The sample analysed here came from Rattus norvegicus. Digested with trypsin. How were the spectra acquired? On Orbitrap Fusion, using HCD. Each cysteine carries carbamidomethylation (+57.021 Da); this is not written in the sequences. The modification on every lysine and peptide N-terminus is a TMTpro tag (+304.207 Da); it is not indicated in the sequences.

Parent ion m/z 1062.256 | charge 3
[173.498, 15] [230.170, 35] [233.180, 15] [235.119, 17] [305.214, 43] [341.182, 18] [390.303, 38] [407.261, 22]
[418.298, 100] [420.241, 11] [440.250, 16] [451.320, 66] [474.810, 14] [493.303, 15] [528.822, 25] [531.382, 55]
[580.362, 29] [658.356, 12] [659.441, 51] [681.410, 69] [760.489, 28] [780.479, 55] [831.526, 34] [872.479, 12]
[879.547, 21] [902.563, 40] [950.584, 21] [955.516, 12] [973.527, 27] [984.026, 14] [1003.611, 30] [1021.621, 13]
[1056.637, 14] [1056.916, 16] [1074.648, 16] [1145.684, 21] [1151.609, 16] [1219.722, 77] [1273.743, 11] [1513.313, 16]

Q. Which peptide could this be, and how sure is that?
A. LLQTAATAAQQGGQANHPTAAVVTEK
Probability: 99%

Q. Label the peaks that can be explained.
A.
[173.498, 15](n/a) [230.170, 35](n/a) [233.180, 15](n/a) [235.119, 17](internal HP) [305.214, 43](tag ion) [341.182, 18](internal PTAA) [390.303, 38](a1) [407.261, 22](n/a)
[418.298, 100](b1) [420.241, 11](n/a) [440.250, 16](internal PTAAV) [451.320, 66](y1) [474.810, 14](n/a) [493.303, 15](n/a) [528.822, 25](n/a) [531.382, 55](b2)
[580.362, 29](y2) [658.356, 12](n/a) [659.441, 51](b3) [681.410, 69](y3) [760.489, 28](b4) [780.479, 55](y4) [831.526, 34](b5) [872.479, 12](n/a)
[879.547, 21](y5) [902.563, 40](b6) [950.584, 21](y6) [955.516, 12](n/a) [973.527, 27](n/a) [984.026, 14](n/a) [1003.611, 30](b7) [1021.621, 13](y7)
[1056.637, 14](b8-18) [1056.916, 16](n/a) [1074.648, 16](b8) [1145.684, 21](b9) [1151.609, 16](n/a) [1219.722, 77](y9) [1273.743, 11](b10) [1513.313, 16](n/a)

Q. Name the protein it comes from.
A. Signal transducer and activator of transcription 3 (Stat3, P52631), residues 115 to 140.

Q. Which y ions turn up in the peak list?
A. y1, y2, y3, y4, y5, y6, y7 and y9.

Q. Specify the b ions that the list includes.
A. b1, b2, b3, b4, b5, b6, b7, b8, b9 and b10.

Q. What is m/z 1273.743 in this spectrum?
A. The ion b10 accounts for m/z 1273.743: the first 10 residues (LLQTAATAAQ), charge 1+.